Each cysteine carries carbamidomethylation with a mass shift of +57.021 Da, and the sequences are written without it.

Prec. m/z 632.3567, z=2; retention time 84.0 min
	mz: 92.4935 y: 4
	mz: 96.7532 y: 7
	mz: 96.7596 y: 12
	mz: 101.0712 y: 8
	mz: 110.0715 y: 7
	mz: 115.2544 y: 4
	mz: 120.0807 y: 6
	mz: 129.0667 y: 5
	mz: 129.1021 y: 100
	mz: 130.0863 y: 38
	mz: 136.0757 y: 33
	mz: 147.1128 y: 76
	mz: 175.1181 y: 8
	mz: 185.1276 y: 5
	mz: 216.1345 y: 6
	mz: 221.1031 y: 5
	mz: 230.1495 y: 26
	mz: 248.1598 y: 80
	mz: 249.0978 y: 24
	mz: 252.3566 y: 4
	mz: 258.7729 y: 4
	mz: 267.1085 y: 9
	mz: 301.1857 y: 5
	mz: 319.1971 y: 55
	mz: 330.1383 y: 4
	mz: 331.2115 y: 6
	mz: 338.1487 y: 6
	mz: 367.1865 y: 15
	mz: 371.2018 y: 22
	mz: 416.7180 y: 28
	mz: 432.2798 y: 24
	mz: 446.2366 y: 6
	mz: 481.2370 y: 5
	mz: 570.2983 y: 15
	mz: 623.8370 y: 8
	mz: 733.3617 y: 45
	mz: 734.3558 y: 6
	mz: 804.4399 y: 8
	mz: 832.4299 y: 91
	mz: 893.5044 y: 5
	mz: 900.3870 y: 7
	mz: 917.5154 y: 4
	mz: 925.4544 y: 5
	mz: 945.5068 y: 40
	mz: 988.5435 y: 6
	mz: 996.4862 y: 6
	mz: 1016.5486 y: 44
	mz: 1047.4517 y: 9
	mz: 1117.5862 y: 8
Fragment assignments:
y1-18	129.1021
b7	832.4299
y2	248.1598
y1	147.1128
y3	319.1971
b6	733.3617
b9	1016.5486
b8	945.5068
y1-17	130.0863
Imm-Y	136.0757
b7^2+	416.7180
y2-18	230.1495
y4	432.2798
b3	371.2018
b6^2+	367.1865
b5	570.2983
p-17^2+	623.8370
b10	1117.5862
Imm-Q	101.0712
y8	893.5044
internal IA	185.1276
y3-18	301.1857
a8	917.5154
Potential peptides:
- RVDQAYVIATK: 0.99
Molecular formula: C56H94N16O17
Theoretical neutral mass: 1262.6983 Da
Precursor mass error: +0.4 ppm
Explained intensity: 81%
Order taken from the database: R1-D3, Q4-A5

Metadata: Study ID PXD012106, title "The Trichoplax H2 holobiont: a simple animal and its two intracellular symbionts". The sample material stems from Trichoplax sp. H2. Sample details: material: whole animals. Digested with trypsin. Tandem mass spectra were obtained on Q Exactive by means of HCD fragmentation.